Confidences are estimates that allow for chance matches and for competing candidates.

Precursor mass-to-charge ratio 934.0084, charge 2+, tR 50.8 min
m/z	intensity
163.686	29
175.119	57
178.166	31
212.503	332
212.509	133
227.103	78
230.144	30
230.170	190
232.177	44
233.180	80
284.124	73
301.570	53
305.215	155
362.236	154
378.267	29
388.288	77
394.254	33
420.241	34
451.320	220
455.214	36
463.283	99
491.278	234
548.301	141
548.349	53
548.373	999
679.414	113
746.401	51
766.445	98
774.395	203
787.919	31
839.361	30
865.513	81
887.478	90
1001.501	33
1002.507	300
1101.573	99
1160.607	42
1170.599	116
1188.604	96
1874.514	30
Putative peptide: [TMTpro]-GEGPELDVSMPK[TMTpro]
Match confidence: near certain, 99%
Lower-ranked matches: n/a
Elemental formula: C69[13C]14H137N15[15N]4O26S; Intensity explained: 72%; Protein: AHNAK nucleoprotein (Ahnak, A0ABK0LFP9); Species: Rattus norvegicus; Residues whose order the peaks leave open: P4-E5
Assignments:
y2 548.37
b7 1002.51
b2 491.28
y1 451.32
b5 774.40
cleaved tag 305.22
b1 362.24
b3 548.30
b9-H2O 1170.60
y3 679.41
a2 463.28
b8 1101.57
y4 766.45
b9 1188.60
b6 887.48
y5 865.51
int PE 227.10
int EGP 284.12
a5 746.40
a9 1160.61
int PELD 455.21

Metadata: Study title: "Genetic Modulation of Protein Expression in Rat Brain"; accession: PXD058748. The sample under study is from Rattus norvegicus. Recorded for this sample: material: whole brain. enzyme=trypsin. Instrument: Orbitrap Fusion (fragmentation by HCD).